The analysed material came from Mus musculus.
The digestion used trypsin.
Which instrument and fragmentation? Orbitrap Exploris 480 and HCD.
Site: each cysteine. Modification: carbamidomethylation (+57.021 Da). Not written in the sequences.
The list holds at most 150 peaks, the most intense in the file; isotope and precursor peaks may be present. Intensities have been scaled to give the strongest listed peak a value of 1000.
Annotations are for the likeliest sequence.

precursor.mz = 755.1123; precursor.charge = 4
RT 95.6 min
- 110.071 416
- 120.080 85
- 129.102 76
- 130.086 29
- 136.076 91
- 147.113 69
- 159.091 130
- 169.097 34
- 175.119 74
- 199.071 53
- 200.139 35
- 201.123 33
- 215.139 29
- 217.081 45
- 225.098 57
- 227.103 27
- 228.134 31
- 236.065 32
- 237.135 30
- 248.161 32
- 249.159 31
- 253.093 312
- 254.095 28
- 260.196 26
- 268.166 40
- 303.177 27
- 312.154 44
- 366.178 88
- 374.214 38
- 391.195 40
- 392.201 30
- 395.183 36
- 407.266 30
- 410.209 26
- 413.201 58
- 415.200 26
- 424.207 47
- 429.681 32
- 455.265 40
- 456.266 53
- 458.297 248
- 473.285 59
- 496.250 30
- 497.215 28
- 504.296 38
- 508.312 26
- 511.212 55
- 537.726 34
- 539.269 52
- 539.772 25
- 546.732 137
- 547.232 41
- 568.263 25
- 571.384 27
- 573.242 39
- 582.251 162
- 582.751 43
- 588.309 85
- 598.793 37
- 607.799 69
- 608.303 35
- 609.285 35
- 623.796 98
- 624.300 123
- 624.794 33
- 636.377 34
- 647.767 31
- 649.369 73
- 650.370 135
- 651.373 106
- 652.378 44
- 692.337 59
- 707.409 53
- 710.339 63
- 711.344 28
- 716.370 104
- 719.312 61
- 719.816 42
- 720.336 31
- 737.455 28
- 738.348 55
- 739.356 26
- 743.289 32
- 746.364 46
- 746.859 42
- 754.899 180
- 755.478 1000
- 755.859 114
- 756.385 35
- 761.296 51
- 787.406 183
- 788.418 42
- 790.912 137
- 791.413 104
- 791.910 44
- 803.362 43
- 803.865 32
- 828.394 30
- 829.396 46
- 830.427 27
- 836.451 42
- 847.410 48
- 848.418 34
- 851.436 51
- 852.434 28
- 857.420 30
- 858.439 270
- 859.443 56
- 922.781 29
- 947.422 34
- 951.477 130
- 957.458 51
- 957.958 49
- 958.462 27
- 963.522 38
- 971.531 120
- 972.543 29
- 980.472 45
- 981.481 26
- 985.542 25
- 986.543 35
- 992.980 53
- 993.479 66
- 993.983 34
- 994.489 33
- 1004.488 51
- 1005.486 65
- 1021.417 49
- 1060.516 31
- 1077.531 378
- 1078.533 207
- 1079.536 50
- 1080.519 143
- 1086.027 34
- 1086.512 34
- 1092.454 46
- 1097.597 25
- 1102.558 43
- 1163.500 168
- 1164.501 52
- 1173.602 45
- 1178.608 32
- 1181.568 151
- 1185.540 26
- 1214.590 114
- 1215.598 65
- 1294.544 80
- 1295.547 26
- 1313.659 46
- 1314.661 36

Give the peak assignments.
175.119 y1 | 496.250 y4 | 738.348 y7 | 851.436 y8 | 980.472 y9 | 1077.531 y10 | 539.269 y10^2 | 1214.590 y11 | 607.799 y11^2 | 1313.659 y12 | 790.912 y15^2 | 957.458 y18^2 | 992.980 y19^2 | 1086.027 y20^2 | 253.093 b2 | 366.178 b3 | 710.339 b7 | 847.410 b8 | 424.207 b8^2 | 719.312 b13^2 | 803.362 b15^2 | 720.336 y7-18 | 598.793 y11-18^2 | 692.337 b7-18 | 829.396 b8-18 | 415.200 b8-18^2 | 1086.512 b10-18 | 225.098 a2 | 268.166 int(PAV) | 395.183 int(HWA) | 504.296 int(PAVVH) | 110.071 H immonium | 136.076 Y immonium | 159.091 W immonium | 254.095 b2 isotope | 539.772 y10^2 isotope | 608.303 y11^2 isotope | 711.344 b7 isotope | 719.816 b13^2 isotope | 739.356 y7 isotope | 791.413 y15^2 isotope | 791.910 y15^2 2nd isotope | 803.865 b15^2 isotope | 848.418 b8 isotope | 852.434 y8 isotope | 957.958 y18^2 isotope | 958.462 y18^2 2nd isotope | 981.481 y9 isotope | 993.479 y19^2 isotope | 993.983 y19^2 2nd isotope | 994.489 y19^2 3rd isotope | 1078.533 y10 isotope | 1079.536 y10 2nd isotope | 1215.598 y11 isotope | 1314.661 y12 isotope

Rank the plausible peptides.
DHLTAATHWASMDPAVVHPELNGAAYSR
Probability: 99%
Likely interfering peptide: ADRDESSPYAAMLAAQDVAQR, 3+, precursor 755.69. Ions: 303.177 y2 | 374.214 y3 | 473.285 y4 | 588.309 y5 | 716.370 y6 | 787.406 y7 | 858.439 y8 | 971.531 y9 | 1021.417 b9 | 1092.454 b10 | 1163.500 b11 | 1173.602 y11 | 1294.544 b12